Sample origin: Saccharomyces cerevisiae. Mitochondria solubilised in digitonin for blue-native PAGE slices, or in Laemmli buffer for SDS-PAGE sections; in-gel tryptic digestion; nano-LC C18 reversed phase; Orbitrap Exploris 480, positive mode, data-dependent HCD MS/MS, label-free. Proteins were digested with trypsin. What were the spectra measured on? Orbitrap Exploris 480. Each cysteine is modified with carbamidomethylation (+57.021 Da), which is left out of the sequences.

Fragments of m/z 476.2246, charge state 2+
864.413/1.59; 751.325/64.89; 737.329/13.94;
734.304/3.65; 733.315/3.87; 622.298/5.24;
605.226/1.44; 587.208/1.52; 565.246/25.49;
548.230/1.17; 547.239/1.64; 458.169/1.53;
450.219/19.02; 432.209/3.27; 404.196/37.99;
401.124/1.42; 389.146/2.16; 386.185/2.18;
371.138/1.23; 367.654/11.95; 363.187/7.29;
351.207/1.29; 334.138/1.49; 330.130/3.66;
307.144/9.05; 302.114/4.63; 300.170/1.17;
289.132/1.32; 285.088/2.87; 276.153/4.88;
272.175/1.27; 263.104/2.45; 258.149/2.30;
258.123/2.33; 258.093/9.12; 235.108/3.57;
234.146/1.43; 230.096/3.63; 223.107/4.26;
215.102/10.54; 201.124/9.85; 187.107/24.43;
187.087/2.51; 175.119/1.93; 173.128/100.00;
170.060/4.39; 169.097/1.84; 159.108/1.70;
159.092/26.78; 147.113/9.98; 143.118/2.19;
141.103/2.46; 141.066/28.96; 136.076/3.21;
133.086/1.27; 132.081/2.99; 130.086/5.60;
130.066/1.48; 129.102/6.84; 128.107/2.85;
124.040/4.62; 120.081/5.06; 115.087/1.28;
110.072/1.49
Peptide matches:
* SLWDSSEK: 99%
PTMs: none; Monoisotopic mass: 950.4345 Da; Error: +0.1 ppm; Backbone bonds with an ion: 7 of 7; Species: Saccharomyces cerevisiae; Measured neutral mass: 950.435 Da; Order not shown by the fragments: none
Marked peaks:
129.102  y1-H2O
130.086  y1-NH3
147.113  y1
159.092  Imm-W
173.128  a2
201.124  b2
272.175  int(LW-CO)
276.153  y2
300.170  int(LW)
302.114  int(WD)
363.187  y3
367.654  y6-NH3 2+
371.138  int(WDS-H2O)
389.146  int(WDS)
432.209  y4-H2O
450.219  y4
547.239  y5-H2O
565.246  y5
733.315  y6-H2O
734.304  y6-NH3
751.325  y6
864.413  y7